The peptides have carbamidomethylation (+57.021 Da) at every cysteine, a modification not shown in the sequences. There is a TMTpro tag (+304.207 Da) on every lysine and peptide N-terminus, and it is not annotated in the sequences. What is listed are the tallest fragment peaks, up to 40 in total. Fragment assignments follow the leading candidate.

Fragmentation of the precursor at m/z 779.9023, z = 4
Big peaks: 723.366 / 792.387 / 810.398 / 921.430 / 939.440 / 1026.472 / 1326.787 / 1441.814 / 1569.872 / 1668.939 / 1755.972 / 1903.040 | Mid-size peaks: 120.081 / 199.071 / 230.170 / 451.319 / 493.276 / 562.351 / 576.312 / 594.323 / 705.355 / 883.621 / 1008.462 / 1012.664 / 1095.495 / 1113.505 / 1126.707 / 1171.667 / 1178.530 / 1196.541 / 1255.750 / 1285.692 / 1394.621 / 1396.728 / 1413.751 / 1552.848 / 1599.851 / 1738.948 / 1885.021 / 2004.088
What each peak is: y1 451.319 | y2 883.621 | y3 1012.664 | y4 1126.707 | y5 1255.750 | y6 1326.787 | y7 1441.814 | y8 1569.872 | y9 1668.939 | y10 1755.972 | y11 1903.040 | y12 2004.088 | b2 493.276 | b3 594.323 | b4 723.366 | b5 810.398 | b6 939.440 | b7 1026.472 | b8 1113.505 | y8-NH3 1552.848 | y10-NH3 1738.948 | y11-H2O 1885.021 | b3-H2O 576.312 | b4-H2O 705.355 | b5-H2O 792.387 | b6-H2O 921.430 | b7-H2O 1008.462 | b8-H2O 1095.495 | b9-H2O 1196.541 | EK internal 562.351 | immonium F 120.081
Candidate sequences:
1. GMTESESSTFSVQDAENEKK	very high
Error: -0.0 ppm
Share of listed intensity explained: 91%
Bond coverage: 18 of 19
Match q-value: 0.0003
From protein: Solute carrier family 39 member 10 (Slc39a10, D4A517)
Position in protein: 52-71
Taxon: Rattus norvegicus

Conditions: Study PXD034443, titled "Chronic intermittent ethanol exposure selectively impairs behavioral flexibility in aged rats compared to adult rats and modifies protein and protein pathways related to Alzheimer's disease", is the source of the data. The sample under study is from Rattus norvegicus. Sample details: material: hippocampus; time: young adult (8 weeks old at start); tmt mix: ethanol gavage and water gavage rats; fraction: 18. Proteins were digested with trypsin. MS instrument: Q Exactive HF.